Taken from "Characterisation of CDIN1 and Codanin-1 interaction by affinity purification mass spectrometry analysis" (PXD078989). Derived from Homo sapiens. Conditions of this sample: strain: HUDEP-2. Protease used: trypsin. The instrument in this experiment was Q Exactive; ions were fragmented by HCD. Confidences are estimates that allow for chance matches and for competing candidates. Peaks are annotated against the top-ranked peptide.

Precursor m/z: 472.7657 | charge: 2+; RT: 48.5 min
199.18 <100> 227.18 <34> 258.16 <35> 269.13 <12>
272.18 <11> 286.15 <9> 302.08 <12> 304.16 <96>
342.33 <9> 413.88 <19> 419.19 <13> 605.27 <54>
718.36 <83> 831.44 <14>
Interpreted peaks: 304.16 = y2, 419.19 = y3, 605.27 = y4, 718.36 = y5, 831.44 = y6, 227.18 = b2, 286.15 = y2-H2O, 199.18 = a2
Sequence: ILLWDT[+27.9949]R
Confidence in the match: very likely
Modified residues: formylation on T6; Theoretical neutral mass: 943.5127 Da; Mass error: +4.4 ppm; Share of listed intensity explained: 80%; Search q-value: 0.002; Residues whose order the peaks leave open: T6-R7